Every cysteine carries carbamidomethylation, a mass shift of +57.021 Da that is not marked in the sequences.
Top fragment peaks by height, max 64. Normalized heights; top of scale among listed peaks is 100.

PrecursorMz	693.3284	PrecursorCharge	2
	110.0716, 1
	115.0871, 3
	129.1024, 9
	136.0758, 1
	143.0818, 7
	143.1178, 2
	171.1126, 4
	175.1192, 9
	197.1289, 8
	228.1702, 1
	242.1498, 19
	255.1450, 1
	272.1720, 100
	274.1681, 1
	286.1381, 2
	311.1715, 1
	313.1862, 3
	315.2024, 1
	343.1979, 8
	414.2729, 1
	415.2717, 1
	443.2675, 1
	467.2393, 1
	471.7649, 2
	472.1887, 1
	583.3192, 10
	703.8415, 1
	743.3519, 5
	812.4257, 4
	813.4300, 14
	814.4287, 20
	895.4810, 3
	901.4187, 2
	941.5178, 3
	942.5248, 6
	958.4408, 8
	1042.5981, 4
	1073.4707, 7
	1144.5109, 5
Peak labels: y1 +R = 175.1192, y2 +P = 272.1720, y5 +PVD = 583.3192, y6 +C = 743.3519, y8 +SA = 901.4187, y9 +G = 958.4408, y10 +D = 1073.4707, y11 +A = 1144.5109, b2 +AA = 143.0818, b3 +V = 242.1498, b4 +A = 313.1862, y2-NH3 = 255.1450, a2 = 115.0871, AV-CO internal = 143.1178, AV internal = 171.1126, PV internal = 197.1289, VAD internal = 286.1381, CPVD internal = 472.1887
Candidate sequences:
  AAVADGSACPVDPR - confident, 99%
PTMs: only the fixed ones
Molecular formula: C56H92N18O21S
Precursor error: +1.3 ppm
Intensity explained: 70%
Bond coverage: 9 of 13
Source protein: Tetratrico peptide repeat group 5 domain-containing protein (FRAAL0740, Q0RSP7)
Neutral mass: 1384.642 Da
Residues the ladder does not order: S7-A8, P10-D12

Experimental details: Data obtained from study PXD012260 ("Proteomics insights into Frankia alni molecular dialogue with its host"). Sample source (organism): Frankia alni ACN14a. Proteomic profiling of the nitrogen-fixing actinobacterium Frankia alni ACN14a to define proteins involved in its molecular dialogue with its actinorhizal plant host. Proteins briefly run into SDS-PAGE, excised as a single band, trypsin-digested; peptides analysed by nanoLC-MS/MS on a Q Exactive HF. Experimental condition: strain: ACN14a. Protein cleavage by trypsin.